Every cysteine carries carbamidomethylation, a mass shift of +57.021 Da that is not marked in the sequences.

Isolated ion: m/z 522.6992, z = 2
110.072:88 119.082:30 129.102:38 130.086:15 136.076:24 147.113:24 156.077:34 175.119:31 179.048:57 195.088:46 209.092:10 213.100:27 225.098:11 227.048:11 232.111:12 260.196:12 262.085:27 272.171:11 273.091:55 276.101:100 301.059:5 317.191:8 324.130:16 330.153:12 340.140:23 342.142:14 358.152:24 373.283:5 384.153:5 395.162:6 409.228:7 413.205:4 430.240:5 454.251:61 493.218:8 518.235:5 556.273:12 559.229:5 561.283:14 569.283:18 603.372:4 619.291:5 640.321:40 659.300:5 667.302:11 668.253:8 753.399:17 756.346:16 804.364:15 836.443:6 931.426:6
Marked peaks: y1 (179.048) | y2 (276.101) | b2 (195.088) | b3 (358.152) | b5 (668.253) | b3-18 (340.140) | a3 (330.153) | internal-GYY (384.153) | imm(H) (110.072) | imm(Y) (136.076)
Peptide call: HGYYM(ox)TPC (99%)
Modifications: oxidation on M5; Molecular formula: C45H61N11O14S2; Calculated mass: 1043.3841 Da; From protein: 4-trimethylaminobutyraldehyde dehydrogenase (Aldh9a1, Q9JLJ2); Location: 369-376; Organism: Mus musculus; Observed mass: 1043.384 Da; Peptide ends: one end was not made by the enzyme

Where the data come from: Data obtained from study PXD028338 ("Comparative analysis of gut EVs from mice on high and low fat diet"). The sample under study is from Mus musculus. Proteins were cut into peptides with trypsin. The spectra were recorded on Q Exactive HF.